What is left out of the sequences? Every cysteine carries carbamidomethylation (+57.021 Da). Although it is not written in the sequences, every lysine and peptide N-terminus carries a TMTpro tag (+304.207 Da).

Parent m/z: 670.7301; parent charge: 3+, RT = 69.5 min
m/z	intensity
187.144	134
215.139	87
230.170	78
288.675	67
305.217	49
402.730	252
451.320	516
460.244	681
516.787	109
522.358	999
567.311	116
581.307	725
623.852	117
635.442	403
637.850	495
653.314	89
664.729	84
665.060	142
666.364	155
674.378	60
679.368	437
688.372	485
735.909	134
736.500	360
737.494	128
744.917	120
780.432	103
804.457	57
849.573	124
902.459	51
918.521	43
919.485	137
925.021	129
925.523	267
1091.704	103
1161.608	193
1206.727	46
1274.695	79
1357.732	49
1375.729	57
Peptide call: RDIDDLELTLAK (secure, 99%)
Modifications: only the fixed ones
Chemical formula: C76[13C]14H154N18[15N]4O28
Monoisotopic mass: 2009.1654 Da
Precursor mass error: +1.5 ppm
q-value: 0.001
Source protein: Myosin-7 (MYH7, P12883)
Protein positions: 952-963
Species: Homo sapiens
Labelled peaks: {"187.144": "LT-CO internal", "215.139": "LT internal", "288.675": "b2^2+", "305.217": "cleaved tag", "402.730": "b4^2+", "451.320": "y1", "460.244": "b5^2+", "516.787": "b6^2+", "522.358": "y2", "581.307": "b7^2+", "635.442": "y3", "637.850": "b8^2+", "664.729": "parent-H2O^3+", "665.060": "parent-NH3^3+", "679.368": "b9-H2O^2+", "688.372": "b9^2+", "735.909": "b10-H2O^2+", "744.917": "b10^2+", "780.432": "b11^2+", "804.457": "b4", "849.573": "y5", "902.459": "b5-NH3", "919.485": "b5", "1091.704": "y7", "1161.608": "b7", "1206.727": "y8", "1274.695": "b8", "1357.732": "b9-H2O", "1375.729": "b9"}

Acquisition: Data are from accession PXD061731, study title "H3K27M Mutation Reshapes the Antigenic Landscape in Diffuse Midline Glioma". This sample is of Homo sapiens origin. The sample: strain: BT245; material: cells; genotype: H3K27M mutant (parental); health: diffuse midline glioma, H3K27-altered; treatment: untreated; medium: tumour stem medium; extract: HLA class I immunoprecipitation (W6/32). Protease for the digest: trypsin. Mass spectrometer: Orbitrap Exploris 480. Fragmentation method: HCD.